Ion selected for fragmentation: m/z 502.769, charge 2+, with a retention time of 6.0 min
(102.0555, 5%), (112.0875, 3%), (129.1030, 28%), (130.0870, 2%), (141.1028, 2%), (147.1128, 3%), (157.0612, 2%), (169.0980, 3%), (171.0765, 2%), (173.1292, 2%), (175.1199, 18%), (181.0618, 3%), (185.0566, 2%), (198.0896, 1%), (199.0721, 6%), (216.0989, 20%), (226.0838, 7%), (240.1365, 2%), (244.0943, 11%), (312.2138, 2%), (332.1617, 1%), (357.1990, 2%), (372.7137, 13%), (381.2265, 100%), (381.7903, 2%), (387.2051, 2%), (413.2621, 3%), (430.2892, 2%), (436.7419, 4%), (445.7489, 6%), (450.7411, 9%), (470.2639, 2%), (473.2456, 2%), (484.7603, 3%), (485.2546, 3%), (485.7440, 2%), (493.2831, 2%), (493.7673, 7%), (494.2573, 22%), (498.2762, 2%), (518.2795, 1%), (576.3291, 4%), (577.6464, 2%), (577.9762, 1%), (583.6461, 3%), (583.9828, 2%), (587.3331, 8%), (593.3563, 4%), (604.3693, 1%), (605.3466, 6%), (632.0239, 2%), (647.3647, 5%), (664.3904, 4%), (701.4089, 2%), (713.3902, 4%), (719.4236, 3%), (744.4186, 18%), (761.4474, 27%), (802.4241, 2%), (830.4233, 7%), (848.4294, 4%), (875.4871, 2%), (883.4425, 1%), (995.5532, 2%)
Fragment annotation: {"y1 +R": 175.1199, "y3 +VR": 430.2892, "y4 +Y": 593.3563, "y5 +A": 664.3904, "y6 +P": 761.4474, "y6++": 381.2265, "y7++ +E": 445.7489, "b2 +NE": 244.0943, "b7": 830.4233, "y3-NH3": 413.2621, "y4-NH3": 576.3291, "y5-NH3": 647.3647, "y6-NH3": 744.4186, "y6-NH3++": 372.7137, "y7-H2O++": 436.7419, "b2-H2O": 226.0838, "a2": 216.0989, "a7": 802.4241, "prec-H2O++": 493.7673, "prec-NH3++": 494.2573, "int(PA-CO)": 141.1028, "int(PA)": 169.0980, "int(PAY)": 332.1617, "int(PAYVR)": 587.3331, "Imm-E": 102.0555, "Imm-R-NH3": 112.0875}
Top candidate: NEPAYVRR
ID confidence: confident
Modifications: none | Calculated monoisotopic mass: 1003.5199 Da | Intensity explained: 72% | Bond coverage: 6 of 7 | Protein match: Tat-linked quality control protein TatD (DEACI_0506, A0A8S0WE54) | Protein's organism: Acididesulfobacillus acetoxydans | Residues the ladder does not order: V6-R7

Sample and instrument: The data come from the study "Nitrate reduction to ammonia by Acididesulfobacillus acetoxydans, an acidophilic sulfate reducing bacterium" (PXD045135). The sample material stems from Acididesulfobacillus acetoxydans. The sample: strain: DSM 29876; material: cells; medium: anoxic basal medium with glycerol and yeast extract; time: mid-exponential phase; treatment: sulfate as electron acceptor (20 mM sulfate). Protein cleavage by trypsin. The instrument in this experiment was Orbitrap Exploris 480; ions were fragmented by HCD.